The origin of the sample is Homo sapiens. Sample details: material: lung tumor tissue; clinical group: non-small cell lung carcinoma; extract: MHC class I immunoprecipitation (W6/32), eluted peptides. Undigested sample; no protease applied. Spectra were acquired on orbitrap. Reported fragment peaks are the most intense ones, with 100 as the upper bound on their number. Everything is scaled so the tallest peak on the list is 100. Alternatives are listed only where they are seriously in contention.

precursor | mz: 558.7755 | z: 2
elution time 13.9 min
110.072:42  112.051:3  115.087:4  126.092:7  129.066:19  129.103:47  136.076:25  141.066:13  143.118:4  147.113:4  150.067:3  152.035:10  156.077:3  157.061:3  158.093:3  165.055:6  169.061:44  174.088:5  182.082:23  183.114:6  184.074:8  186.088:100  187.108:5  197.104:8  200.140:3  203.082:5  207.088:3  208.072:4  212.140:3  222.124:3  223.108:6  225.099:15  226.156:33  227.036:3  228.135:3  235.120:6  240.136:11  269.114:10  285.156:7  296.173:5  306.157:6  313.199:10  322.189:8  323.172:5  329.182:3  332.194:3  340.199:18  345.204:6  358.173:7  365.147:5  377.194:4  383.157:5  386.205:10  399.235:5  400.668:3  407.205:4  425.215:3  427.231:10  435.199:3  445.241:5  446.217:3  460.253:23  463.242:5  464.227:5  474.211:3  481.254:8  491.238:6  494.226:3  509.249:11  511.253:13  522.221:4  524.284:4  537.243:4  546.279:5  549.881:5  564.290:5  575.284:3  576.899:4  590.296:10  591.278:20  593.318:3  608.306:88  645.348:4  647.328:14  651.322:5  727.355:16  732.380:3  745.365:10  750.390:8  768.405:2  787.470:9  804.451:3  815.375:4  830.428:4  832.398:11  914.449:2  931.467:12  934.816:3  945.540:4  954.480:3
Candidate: GQVSHPKNSY, confident, 99%
Modifications: none | Calculated monoisotopic mass: 1115.5360 Da | Precursor error: +0.4 ppm | Order not fixed by the main ion series: G1-Q2
Identified fragments:
182.082 → y1
269.114 → y2
383.157 → y3
511.253 → y4
608.306 → y5
745.365 → y6
832.398 → y7
931.467 → y8
186.088 → b2
285.156 → b3
509.249 → b5
365.147 → y3-H2O
494.226 → y4-NH3
590.296 → y5-H2O
591.278 → y5-NH3
727.355 → y6-H2O
815.375 → y7-NH3
169.061 → b2-NH3
491.238 → b5-H2O
830.428 → b8-H2O
158.093 → a2
481.254 → a5
187.108 → int(VS)
197.104 → int(SH-CO)
200.140 → int(QV-CO)
207.088 → int(SH-H2O)
225.099 → int(SH)
226.156 → int(PK)
228.135 → int(QV)
235.120 → int(HP)
340.199 → int(PKN)
427.231 → int(PKNS)
110.072 → immonium H
136.076 → immonium Y